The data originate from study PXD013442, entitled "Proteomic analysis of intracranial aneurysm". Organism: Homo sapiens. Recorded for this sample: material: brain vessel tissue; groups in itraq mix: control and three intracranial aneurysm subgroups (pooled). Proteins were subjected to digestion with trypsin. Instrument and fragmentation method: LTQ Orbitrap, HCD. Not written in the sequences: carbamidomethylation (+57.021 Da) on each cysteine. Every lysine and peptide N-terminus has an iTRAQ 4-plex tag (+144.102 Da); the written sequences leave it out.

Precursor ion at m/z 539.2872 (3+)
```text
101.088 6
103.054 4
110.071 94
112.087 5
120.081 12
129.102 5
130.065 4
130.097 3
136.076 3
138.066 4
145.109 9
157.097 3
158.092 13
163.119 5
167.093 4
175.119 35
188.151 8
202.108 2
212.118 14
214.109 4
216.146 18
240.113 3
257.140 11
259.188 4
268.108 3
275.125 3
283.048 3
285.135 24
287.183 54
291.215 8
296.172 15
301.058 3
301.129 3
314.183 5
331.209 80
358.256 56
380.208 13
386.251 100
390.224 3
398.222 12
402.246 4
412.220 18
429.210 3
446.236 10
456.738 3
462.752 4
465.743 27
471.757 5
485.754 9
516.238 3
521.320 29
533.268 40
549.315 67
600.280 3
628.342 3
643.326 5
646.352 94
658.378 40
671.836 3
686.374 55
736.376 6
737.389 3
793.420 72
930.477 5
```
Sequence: AAVYHHFISDGVR, firm, 99%
Elemental formula: C71[13C]3H110N21[15N]O19
Calculated mass: 1614.8389 Da
Precursor error: +0.6 ppm
Intensity explained: 88%
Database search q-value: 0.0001
Taxon: Homo sapiens
Precursor neutral mass: 1614.840 Da
Interpreted peaks: imm(H) (110.07) | imm(R-NH3) (112.09) | imm(F) (120.08) | int(GV-CO) (129.10) | imm(Y) (136.08) | intact tag (145.11) | int(GV) (157.10) | y1-NH3 (158.09) | y1 (175.12) | a1 (188.15) | b1 (216.15) | int(HF-CO) (257.14) | a2 (259.19) | int(HH) (275.13) | int(HF) (285.14) | b2 (287.18) | int(YH) (301.13) | y3-NH3 (314.18) | y3 (331.21) | a3 (358.26) | b3 (386.25) | b6^2+ (412.22) | y4-NH3 (429.21) | y4 (446.24) | y8-H2O^2+ (456.74) | y8^2+ (465.74) | b7^2+ (485.75) | y5-NH3 (516.24) | a4 (521.32) | y5 (533.27) | b4 (549.32) | y6-H2O (628.34) | b10^2+ (643.33) | y6 (646.35) | a5 (658.38) | b11^2+ (671.84) | b5 (686.37) | y7 (793.42) | y8 (930.48)